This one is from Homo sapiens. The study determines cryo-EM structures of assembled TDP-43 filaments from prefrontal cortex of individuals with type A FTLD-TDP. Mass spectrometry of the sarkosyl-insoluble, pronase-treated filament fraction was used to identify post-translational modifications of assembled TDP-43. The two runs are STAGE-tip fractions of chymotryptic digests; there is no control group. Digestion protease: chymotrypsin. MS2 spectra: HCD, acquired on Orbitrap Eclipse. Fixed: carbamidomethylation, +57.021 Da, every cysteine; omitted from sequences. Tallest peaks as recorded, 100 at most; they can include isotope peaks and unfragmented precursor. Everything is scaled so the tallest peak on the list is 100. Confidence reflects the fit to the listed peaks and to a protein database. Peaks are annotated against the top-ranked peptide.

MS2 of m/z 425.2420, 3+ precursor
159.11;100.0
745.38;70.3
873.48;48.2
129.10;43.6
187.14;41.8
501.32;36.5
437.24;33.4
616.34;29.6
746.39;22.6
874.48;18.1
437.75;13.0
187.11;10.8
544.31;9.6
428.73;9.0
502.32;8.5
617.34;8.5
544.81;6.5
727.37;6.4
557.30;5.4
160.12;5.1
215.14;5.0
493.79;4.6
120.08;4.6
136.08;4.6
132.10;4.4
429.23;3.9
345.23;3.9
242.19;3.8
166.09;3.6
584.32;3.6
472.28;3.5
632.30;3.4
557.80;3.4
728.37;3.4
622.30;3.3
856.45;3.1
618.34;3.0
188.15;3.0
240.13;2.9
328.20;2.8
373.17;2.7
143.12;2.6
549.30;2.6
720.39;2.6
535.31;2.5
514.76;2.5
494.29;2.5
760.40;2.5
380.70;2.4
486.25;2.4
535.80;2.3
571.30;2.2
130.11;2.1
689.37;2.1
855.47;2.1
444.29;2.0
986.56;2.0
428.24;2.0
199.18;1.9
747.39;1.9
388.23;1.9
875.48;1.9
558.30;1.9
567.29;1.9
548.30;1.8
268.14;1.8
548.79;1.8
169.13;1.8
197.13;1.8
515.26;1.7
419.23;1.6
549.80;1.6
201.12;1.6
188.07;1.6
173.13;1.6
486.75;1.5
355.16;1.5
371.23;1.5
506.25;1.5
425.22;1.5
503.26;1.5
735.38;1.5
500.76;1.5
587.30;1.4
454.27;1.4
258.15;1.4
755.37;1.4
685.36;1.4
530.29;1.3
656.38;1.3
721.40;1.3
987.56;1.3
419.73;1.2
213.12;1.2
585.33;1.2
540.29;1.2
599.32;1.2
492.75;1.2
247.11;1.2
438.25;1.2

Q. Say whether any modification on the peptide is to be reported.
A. The answer is no.

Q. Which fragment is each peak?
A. 132.10 (y(1) +L); 345.23 (y(3) +RG); 444.29 (y(4) +V); 501.32 (y(5) +G); 616.34 (y(6) +D); 745.38 (y(7) +E); 873.48 (y(8) +K); 437.24 (y(8)++); 986.56 (y(9) +L); 493.79 (y(9)++); 544.31 (y(10)++ +T); 187.11 (b(2) +SV); 328.20 (y(3)-NH3); 599.32 (y(6)-NH3); 727.37 (y(7)-H2O); 855.47 (y(8)-H2O); 856.45 (y(8)-NH3); 428.24 (y(8)-H2O++); 428.73 (y(8)-NH3++); 535.31 (y(10)-H2O++); 585.33 (y(11)-NH3++); 159.11 (a(2)); 419.23 (precursor-H2O+++); 173.13 (int(VT-CO)); 187.14 (int(TL-CO)); 197.13 (int(TL-H2O)); 201.12 (int(VT)); 215.14 (int(TL)); 240.13 (int(KE-H2O)); 242.19 (int(LK)); 258.15 (int(KE)); 355.16 (int(KED-H2O)); 371.23 (int(LKE)); 373.17 (int(KED)); 472.28 (int(TLKE)); 160.12 (a(2) isotope); 188.15 (int(TL-CO) isotope); 429.23 (y(8)-NH3++ isotope); 437.75 (y(8)++ isotope); 438.25 (y(8)++ 2nd isotope); 494.29 (y(9)++ isotope); 502.32 (y(5) isotope); 535.80 (y(10)-H2O++ isotope); 544.81 (y(10)++ isotope); 617.34 (y(6) isotope); 728.37 (y(7)-H2O isotope); 746.39 (y(7) isotope); 747.39 (y(7) 2nd isotope); 874.48 (y(8) isotope); 875.48 (y(8) 2nd isotope); 987.56 (y(9) isotope)

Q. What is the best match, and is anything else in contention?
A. SVTLKEDGVRGL (confidence 99%)

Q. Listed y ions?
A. y1, y3, y4, y5, y6, y7, y8, y9 and y10.

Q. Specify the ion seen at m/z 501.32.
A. The ion y(5) accounts for m/z 501.32: the last 5 residues (GVRGL), charge 1+.

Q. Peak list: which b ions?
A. b2.